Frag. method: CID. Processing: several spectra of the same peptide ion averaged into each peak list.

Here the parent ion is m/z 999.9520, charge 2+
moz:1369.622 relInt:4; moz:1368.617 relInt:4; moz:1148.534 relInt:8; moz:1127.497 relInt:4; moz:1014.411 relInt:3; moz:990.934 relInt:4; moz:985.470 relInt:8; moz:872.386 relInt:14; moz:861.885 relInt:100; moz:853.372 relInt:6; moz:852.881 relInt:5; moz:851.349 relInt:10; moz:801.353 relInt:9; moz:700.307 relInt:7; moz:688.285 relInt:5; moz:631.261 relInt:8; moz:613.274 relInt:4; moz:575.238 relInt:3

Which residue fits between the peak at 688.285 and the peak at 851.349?
The gap amounts to 163.064; the matching residue is tyrosine (Y) at residue mass 163.063.

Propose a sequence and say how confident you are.
FEPQEGYYLATSSYDTK
Match confidence: almost certain, 99%

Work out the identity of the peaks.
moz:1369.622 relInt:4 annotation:y12+ M+1; moz:1368.617 relInt:4 annotation:y12+; moz:1148.534 relInt:8 annotation:y10+; moz:1127.497 relInt:4 annotation:b9+; moz:1014.411 relInt:3 annotation:b8+; moz:990.934 relInt:4 annotation:prec-H2O++; moz:985.470 relInt:8 annotation:y9+; moz:872.386 relInt:14 annotation:y8+; moz:861.885 relInt:100 annotation:y15++; moz:853.372 relInt:6 annotation:y15-NH3++; moz:852.881 relInt:5 annotation:y15-H2O++; moz:851.349 relInt:10 annotation:b7+; moz:801.353 relInt:9 annotation:y7+; moz:700.307 relInt:7 annotation:y6+; moz:688.285 relInt:5 annotation:b6+; moz:631.261 relInt:8 annotation:b5+; moz:613.274 relInt:4 annotation:y5+; moz:575.238 relInt:3 annotation:int PQEGY

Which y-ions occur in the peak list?
y5, y6, y7, y8, y9, y10, y12 and y15.

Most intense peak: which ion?
Peak m/z 861.885 -> y15++: the last 15 residues (PQEGYYLATSSYDTK), charge 2+.

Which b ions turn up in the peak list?
b5, b6, b7, b8 and b9.